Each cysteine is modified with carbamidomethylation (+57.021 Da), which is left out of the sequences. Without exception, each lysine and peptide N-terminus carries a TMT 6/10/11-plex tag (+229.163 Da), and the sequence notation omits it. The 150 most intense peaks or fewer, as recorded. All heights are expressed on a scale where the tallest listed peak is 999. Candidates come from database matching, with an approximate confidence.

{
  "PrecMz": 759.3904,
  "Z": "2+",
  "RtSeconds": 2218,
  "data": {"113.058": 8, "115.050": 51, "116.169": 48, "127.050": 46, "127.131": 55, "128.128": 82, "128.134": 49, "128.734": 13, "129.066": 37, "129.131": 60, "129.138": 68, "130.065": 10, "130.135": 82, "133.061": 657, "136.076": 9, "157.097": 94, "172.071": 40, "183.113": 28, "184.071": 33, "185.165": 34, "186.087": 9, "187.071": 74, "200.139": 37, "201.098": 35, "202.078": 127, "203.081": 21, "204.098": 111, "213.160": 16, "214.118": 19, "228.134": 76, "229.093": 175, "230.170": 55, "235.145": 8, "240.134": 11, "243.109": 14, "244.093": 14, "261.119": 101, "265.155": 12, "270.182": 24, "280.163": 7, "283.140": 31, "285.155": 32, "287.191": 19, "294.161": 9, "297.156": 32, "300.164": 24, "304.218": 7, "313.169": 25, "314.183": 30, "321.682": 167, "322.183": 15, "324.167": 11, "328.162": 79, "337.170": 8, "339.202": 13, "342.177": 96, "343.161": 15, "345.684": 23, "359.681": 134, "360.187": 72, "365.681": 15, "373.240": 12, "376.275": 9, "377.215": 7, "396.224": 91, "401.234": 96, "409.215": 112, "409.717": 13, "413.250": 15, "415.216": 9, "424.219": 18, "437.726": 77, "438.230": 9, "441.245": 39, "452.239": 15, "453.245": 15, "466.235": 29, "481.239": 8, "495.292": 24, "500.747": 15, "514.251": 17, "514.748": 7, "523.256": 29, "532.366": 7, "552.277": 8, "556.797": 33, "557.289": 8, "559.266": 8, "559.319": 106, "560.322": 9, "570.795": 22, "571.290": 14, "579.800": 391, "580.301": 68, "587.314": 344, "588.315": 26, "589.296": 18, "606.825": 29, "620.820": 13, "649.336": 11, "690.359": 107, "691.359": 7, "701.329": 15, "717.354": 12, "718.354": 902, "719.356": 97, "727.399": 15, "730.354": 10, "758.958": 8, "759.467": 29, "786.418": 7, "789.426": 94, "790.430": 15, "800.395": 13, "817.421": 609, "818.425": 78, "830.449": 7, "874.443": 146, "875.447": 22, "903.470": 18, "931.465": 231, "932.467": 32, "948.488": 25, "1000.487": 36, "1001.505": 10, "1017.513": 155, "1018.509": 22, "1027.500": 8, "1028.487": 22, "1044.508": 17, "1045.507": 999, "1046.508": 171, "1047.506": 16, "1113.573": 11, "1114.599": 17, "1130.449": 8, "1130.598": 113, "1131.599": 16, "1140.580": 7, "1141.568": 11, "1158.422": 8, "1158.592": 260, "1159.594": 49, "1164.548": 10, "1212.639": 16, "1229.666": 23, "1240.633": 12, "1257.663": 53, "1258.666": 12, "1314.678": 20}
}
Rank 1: GNWMVGGNLVGAN
Probability correct: 0.99
Elemental formula: C63[13C]4H105N18[15N]O19S | Calculated mass: 1516.7659 Da | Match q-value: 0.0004 | Order not shown by the fragments: none
Fragment ions: 115.050 y(1)-H2O | 127.131 reporter | 128.128 reporter | 128.134 reporter | 129.066 int. GA | 129.131 reporter | 129.138 reporter | 130.135 reporter | 133.061 y(1) | 157.097 int. VG | 172.071 int. GN | 185.165 int. LV-CO | 186.087 y(2)-H2O | 187.071 y(2)-NH3 | 200.139 int. NL-CO | 204.098 y(2) | 213.160 int. LV | 214.118 int. VGG | 228.134 int. NL | 229.093 int. GGN | 230.170 intact tag | 243.109 y(3)-H2O | 244.093 y(3)-NH3 | 261.119 y(3) | 270.182 int. LVG | 285.155 int. GNL | 287.191 b(1) | 328.162 int. VGGN | 342.177 y(4)-H2O | 343.161 y(4)-NH3 | 360.187 y(4) | 373.240 a(2) | 401.234 b(2) | 559.319 a(3) | 560.322 a(3) isotope | 587.314 b(3) | 588.315 b(3) isotope | 690.359 a(4) | 691.359 a(4) isotope | 701.329 b(4)-NH3 | 718.354 b(4) | 719.356 b(4) isotope | 789.426 a(5) | 790.430 a(5) isotope | 800.395 b(5)-NH3 | 817.421 b(5) | 818.425 b(5) isotope | 874.443 b(6) | 875.447 b(6) isotope | 903.470 a(7) | 931.465 b(7) | 932.467 b(7) isotope | 1017.513 a(8) | 1018.509 a(8) isotope | 1027.500 b(8)-H2O | 1028.487 b(8)-NH3 | 1045.507 b(8) | 1046.508 b(8) isotope | 1047.506 b(8) 2nd isotope | 1130.598 a(9) | 1131.599 a(9) isotope | 1140.580 b(9)-H2O | 1141.568 b(9)-NH3 | 1158.592 b(9) | 1159.594 b(9) isotope | 1229.666 a(10) | 1240.633 b(10)-NH3 | 1257.663 b(10) | 1258.666 b(10) isotope | 1314.678 b(11)

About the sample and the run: The sample originates from Chryseobacterium sp. P567. The sample: strain: WX1; material: cells; time: 24 h; medium: doxycycline degradation medium. Proteolysis: trypsin. Acquisition: HCD on Orbitrap Exploris 480.